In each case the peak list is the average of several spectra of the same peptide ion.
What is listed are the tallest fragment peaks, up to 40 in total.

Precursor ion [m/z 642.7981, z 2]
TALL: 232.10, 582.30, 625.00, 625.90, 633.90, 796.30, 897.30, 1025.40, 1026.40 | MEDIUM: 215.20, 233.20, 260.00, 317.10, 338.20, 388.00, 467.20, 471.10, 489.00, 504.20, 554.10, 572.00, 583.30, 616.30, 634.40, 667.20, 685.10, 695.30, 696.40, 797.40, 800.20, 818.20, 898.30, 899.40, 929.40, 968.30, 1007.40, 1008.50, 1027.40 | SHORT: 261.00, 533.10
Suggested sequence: C(+57.02)VGATTLDEYR [99%]
Modifications: carbamidomethylation on C1 | Elemental formula: C53H85N15O20S | Explained intensity: 79% | From protein: Chaperone protein ClpB (clpB, P63284) | Protein's organism: Escherichia coli
Fragment matches:
232.10  a2
260.00  b2
317.10  b3
338.20  y2
388.00  b4
467.20  y3
471.10  b5-H2O
489.00  b5
504.20  y9-H2O^2
572.00  b6-H2O
582.30  y4
583.30  y4 isotope
633.90  prec-H2O^2
685.10  b7-H2O
695.30  y5
696.40  y5 isotope
796.30  y6
797.40  y6 isotope
800.20  b8-H2O
818.20  b8
897.30  y7
898.30  y7 isotope
929.40  b9-H2O
968.30  y8
1007.40  y9-H2O
1008.50  y9-H2O isotope
1025.40  y9
1026.40  y9 isotope

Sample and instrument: The origin of the sample is Escherichia coli. Fragmentation = CID. Fragment masses are of low resolution, good to about 0.5 m/z.